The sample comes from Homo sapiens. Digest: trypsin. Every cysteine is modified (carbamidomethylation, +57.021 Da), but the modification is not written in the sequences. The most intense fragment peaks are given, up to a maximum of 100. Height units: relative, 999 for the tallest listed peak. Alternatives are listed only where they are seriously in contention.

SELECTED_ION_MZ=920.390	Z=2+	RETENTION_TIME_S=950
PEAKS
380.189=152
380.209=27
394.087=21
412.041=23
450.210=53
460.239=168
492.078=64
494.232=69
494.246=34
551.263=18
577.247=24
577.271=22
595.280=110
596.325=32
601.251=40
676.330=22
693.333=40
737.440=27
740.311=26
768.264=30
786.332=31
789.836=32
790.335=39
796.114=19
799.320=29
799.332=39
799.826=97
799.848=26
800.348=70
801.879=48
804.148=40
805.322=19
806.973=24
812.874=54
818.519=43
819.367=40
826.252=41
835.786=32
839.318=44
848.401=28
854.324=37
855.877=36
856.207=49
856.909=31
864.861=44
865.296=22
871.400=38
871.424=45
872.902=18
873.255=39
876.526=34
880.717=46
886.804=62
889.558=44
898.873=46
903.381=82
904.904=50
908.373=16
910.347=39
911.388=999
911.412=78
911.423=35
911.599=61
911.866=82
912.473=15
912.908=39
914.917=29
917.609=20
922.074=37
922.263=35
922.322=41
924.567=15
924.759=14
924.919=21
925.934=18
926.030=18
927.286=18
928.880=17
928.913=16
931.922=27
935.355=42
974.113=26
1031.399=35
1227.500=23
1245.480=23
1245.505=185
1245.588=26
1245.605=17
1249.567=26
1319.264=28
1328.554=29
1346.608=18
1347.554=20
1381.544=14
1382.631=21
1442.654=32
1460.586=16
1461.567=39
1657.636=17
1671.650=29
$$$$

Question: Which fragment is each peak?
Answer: 460.239 is y4 | 848.401 is y8 | 1245.505 is y11 +PY(+79.97)G | 1460.586 is y13 +NT | 799.332 is y14(2+) +H | 855.877 is y15(2+) +L | 380.189 is b3 +ELH | 494.232 is b4 +N | 595.280 is b5 +T | 935.355 is b7 +PY(+79.97) | 1227.500 is y11-H2O | 1328.554 is y12-H2O | 790.335 is y14-H2O(2+) | 577.271 is b5-H2O | 871.400 is p-H3PO4(2+) | 911.388 is p-H2O(2+) | 911.866 is p-NH3(2+) | 450.210 is HNTP internal

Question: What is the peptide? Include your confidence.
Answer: ELHNTPY(+79.97)GTASEPSEK (99%)

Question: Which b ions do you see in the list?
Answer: b3, b4, b5 and b7.

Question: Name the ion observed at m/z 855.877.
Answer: The peak at m/z 855.877 is the ion y15(2+), which here means the last 15 residues (LHNTPYGTASEPSEK), charge 2+.